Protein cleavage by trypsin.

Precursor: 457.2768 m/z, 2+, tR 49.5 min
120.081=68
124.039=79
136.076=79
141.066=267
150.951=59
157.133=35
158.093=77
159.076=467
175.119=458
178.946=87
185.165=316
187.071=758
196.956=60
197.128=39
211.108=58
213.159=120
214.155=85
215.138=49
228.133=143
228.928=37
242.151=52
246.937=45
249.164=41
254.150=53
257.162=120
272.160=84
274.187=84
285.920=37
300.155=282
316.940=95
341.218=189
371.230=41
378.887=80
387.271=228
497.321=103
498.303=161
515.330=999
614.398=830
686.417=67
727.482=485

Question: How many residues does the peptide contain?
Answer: 8 amino acid residues.

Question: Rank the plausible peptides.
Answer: GELVQIVR
P(correct): 99%
Also possible: none

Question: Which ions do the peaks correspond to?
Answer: y1 175.119; y2 274.187; y3 387.271; y4 515.330; y5 614.398; y6 727.482; b2 187.071; b3 300.155; y1-NH3 158.093; y2-NH3 257.162; y4-H2O 497.321; y4-NH3 498.303; a2 159.076; a3 272.160; internal-LV-CO 185.165; internal-LV 213.159; internal-QI-CO 214.155; internal-VQ 228.133; internal-QI 242.151; internal-LVQ 341.218

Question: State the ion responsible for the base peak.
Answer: You are looking at y4 at m/z 515.330, which corresponds to the last 4 residues (QIVR), charge 1+.

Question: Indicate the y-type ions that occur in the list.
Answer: y1, y2, y3, y4, y5 and y6.